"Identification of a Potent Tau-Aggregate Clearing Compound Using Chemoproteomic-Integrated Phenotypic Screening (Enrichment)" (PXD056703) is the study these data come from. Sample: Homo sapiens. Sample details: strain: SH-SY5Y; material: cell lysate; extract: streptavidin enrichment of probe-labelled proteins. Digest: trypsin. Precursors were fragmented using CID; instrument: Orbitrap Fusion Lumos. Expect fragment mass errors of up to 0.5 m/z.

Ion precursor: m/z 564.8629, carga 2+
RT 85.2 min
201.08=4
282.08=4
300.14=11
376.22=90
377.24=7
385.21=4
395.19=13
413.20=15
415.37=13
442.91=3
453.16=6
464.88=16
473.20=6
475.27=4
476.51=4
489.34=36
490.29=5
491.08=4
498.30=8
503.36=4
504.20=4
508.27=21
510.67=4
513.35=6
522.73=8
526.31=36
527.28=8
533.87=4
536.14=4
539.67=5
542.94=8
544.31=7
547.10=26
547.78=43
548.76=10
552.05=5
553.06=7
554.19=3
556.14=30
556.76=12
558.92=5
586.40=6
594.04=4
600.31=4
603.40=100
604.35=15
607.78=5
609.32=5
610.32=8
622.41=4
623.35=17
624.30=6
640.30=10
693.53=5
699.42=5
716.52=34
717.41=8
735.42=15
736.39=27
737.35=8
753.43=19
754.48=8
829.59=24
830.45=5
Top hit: EAVLLNLK(tmt)
ID confidence: 99%
Mods: a TMT 6/10/11-plex tag on K8; Mass error: -0.4 ppm; Matched intensity: 74%; Bond coverage: 6 of 7; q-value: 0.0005; Order not shown by the fragments: E1-A2
Labelled peaks: 201.08 -> b2 | 282.08 -> b3-H2O | 300.14 -> b3 | 376.22 -> y1 | 377.24 -> y1 iso1 | 385.21 -> a4 | 395.19 -> b4-H2O | 413.20 -> b4 | 415.37 -> y5++ | 464.88 -> y6++ | 489.34 -> y2 | 490.29 -> y2 iso1 | 498.30 -> a5 | 508.27 -> b5-H2O | 526.31 -> b5 | 527.28 -> b5 iso1 | 556.14 -> p-H2O++ | 586.40 -> y3-NH3 | 603.40 -> y3 | 604.35 -> y3 iso1 | 622.41 -> b6-H2O | 623.35 -> b6-NH3 | 624.30 -> b6-NH3 iso1 | 640.30 -> b6 | 699.42 -> y4-NH3 | 716.52 -> y4 | 717.41 -> y4 iso1 | 735.42 -> b7-H2O | 736.39 -> b7-NH3 | 737.35 -> b7-NH3 iso1 | 753.43 -> b7 | 754.48 -> b7 iso1 | 829.59 -> y5 | 830.45 -> y5 iso1